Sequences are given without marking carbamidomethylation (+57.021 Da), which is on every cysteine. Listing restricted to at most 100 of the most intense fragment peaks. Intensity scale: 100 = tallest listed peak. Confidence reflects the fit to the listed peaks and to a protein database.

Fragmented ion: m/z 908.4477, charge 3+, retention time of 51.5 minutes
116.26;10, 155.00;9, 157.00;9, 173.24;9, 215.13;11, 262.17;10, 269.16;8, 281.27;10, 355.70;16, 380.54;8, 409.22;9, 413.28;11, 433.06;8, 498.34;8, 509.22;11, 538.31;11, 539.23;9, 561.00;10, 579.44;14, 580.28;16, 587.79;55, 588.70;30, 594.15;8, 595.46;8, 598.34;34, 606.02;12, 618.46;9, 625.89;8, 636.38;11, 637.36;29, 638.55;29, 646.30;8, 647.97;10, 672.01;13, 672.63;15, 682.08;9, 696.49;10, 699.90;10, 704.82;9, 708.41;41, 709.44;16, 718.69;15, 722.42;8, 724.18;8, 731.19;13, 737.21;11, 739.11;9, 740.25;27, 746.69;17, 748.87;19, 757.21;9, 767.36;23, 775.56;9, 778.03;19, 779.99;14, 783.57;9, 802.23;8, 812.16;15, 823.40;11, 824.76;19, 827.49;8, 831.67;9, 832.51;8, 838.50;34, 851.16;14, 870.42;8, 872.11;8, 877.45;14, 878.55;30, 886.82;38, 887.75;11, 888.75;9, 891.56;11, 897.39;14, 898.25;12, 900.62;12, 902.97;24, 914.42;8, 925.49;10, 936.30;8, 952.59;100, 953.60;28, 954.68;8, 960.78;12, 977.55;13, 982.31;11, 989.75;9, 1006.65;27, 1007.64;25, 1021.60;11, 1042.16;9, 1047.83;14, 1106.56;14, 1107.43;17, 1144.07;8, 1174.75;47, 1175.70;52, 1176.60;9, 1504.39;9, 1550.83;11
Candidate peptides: {"RPLDDVAANPGSGGGGGAPAGAGIAGGGGFSR": "99%"}
PTMs: none
Formula: C113H179N39O40
Theoretical neutral mass: 2722.3172 Da
Precursor mass error: +1.5 ppm
Cleavages seen: 14 of 31
Order not fixed by the main ion series: R1-V6, P10-G11, S12-G13, P19-A20, G21-A22, G23-I24, S31-R32
Peak labels: y_2 262.17, y_3 409.22, y_6 580.28, y_14^2 587.79, b_13^2 625.89, y_7 637.36, b_6 696.49, y_8 708.41, y_8 M+1 709.44, b_17^2 740.25, b_18^2 775.56, b_8 838.50, y_10 878.55, y_23^2 886.82, b_22-H2O^2 914.42, b_9 952.59, b_9 M+1 953.60, y_12 1006.65, a_10 1021.60, b_11 1106.56, y_14 1174.75, b_12-H2O 1175.70

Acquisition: The sample is from Methylorubrum extorquens PA1. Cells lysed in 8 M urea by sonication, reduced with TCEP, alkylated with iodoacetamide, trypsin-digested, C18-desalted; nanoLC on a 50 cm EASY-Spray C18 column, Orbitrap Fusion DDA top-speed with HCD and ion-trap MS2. Sample conditions: strain: PA1; material: bacterial cells. Enzyme: trypsin. Spectra were acquired by HCD fragmentation; the instrument was Orbitrap Fusion. Fragment masses are of low resolution, good to about 0.5 m/z.